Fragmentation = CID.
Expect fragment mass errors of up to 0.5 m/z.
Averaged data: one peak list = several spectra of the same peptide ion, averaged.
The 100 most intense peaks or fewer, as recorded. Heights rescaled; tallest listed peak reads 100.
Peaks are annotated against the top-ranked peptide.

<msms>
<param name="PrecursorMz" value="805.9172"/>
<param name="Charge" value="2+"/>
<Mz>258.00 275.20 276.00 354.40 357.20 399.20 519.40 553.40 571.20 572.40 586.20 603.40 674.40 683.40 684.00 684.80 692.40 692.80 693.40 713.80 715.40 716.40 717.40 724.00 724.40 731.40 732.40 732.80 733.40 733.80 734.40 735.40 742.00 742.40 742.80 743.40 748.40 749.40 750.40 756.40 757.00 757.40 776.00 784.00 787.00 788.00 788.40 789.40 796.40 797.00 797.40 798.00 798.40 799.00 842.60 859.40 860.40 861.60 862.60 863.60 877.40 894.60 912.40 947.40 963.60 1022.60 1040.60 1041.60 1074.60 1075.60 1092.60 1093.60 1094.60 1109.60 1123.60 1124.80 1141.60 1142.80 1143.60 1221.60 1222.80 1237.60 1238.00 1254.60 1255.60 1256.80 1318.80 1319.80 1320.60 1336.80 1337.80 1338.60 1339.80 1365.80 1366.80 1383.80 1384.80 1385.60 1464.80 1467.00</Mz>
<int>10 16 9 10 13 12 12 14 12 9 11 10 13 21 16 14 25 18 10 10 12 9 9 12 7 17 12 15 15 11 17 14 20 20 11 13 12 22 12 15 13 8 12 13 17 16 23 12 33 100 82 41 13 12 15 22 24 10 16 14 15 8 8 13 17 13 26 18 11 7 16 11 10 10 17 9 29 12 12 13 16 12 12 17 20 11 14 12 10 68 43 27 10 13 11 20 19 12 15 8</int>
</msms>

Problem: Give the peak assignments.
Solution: 275.20 is y2; 357.20 is b3; 519.40 is y4; 553.40 is b5-H2O; 692.40 is y11^2+; 731.40 is y6-H2O; 734.40 is b6; 749.40 is y6; 750.40 is y6 isotope; 797.00 is precursor-H2O^2+; 862.60 is b7; 877.40 is y7; 963.60 is b8; 1022.60 is y8-H2O; 1040.60 is y8; 1041.60 is y8 isotope; 1074.60 is b9-H2O; 1092.60 is b9; 1093.60 is b9 isotope; 1123.60 is y9-H2O; 1141.60 is y9; 1221.60 is b10; 1254.60 is y10; 1318.80 is b11-H2O; 1319.80 is b11-H2O isotope; 1336.80 is b11; 1337.80 is b11 isotope; 1383.80 is y11; 1384.80 is y11 isotope; 1464.80 is b12

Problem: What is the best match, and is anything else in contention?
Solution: VKELTYQTEEDKK
Match confidence: high, 99%